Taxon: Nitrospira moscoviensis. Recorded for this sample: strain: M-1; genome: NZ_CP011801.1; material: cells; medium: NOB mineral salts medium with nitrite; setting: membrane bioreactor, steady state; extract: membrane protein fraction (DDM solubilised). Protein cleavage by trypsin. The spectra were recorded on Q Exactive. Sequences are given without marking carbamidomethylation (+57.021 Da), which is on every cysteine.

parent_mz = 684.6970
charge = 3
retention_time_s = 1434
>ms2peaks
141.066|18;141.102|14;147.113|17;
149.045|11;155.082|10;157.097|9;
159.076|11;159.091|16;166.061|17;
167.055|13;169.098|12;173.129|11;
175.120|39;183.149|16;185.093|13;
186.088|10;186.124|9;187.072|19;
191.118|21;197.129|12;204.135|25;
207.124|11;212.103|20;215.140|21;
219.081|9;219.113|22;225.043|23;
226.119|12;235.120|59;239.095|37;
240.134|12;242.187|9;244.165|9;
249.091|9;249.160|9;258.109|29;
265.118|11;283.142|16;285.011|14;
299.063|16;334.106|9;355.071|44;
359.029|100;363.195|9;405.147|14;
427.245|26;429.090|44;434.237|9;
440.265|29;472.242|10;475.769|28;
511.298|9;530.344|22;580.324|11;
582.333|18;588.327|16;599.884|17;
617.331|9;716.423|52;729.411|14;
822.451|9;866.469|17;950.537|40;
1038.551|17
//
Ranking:
1. ADAM[Oxidation]LLDLKDPHWLNRK - 0.99
Formula: C91H146N26O26S
Calculated monoisotopic mass: 2051.0622 Da
Bond coverage: 8 of 16
Taxon: Nitrospira moscoviensis
Precursor neutral mass: 2051.069 Da
Peak assignments: 147.113 [y1]; 159.076 [a2]; 159.091 [immonium W]; 187.072 [b2]; 258.109 [b3]; 334.106 [internal-DAM[Oxidation]]; 405.147 [b4]; 427.245 [y6^2]; 472.242 [internal-DLKD]; 475.769 [y7^2]; 530.344 [y4]; 588.327 [y9-H2O^2]; 716.423 [y5]; 950.537 [y7]; 1038.551 [b10-CH4SO]